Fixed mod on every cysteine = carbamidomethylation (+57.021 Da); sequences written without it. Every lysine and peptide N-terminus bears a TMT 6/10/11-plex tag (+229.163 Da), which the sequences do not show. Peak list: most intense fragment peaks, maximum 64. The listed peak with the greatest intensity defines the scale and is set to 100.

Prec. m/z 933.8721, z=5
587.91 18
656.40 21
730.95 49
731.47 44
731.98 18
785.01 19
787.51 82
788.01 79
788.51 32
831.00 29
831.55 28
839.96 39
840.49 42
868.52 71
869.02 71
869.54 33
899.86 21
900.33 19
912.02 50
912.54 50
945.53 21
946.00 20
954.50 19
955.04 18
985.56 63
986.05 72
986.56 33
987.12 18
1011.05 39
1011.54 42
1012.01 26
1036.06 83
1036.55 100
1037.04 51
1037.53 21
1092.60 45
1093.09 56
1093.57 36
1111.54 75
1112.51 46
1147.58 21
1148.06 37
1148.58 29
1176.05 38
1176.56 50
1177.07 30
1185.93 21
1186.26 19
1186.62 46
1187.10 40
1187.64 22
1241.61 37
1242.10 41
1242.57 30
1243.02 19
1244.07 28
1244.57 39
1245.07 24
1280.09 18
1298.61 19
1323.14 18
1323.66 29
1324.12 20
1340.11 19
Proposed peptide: YRLPSNVDQSALSCSLSADGMLTFSGPKIPSGVDAGHSER (99%)
Modifications: only the fixed ones | Molecular formula: C194[13C]8H324N54[15N]2O66S2 | Calculated monoisotopic mass: 4664.3369 Da | Precursor mass error: -2.7 ppm | Explained intensity: 27% | Bonds covered: 14 of 39 | Protein match: Alpha-crystallin A chain (CRYAA, P02470) | Protein's organism: Bos taurus
Explained peaks:
y6	656.40
y11	1111.54
y21 2+	1186.62
y22 2+	1244.57
y23 2+	1280.09
y24 2+	1323.66
b8 2+	587.91
b11 2+	730.95
b12 2+	787.51
b13 2+	831.00
b15 2+	954.50
b16 2+	1011.05
b19 2+	1147.58
b20 2+	1176.56
b21 2+	1242.10
b22 2+	1298.61
y11 13C	1112.51

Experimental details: Species listed for the study: Homo sapiens and Bos taurus. Proteolysis: trypsin. MS2 spectra: CID, acquired on Orbitrap Fusion Lumos. Expect fragment mass errors of up to 0.5 m/z.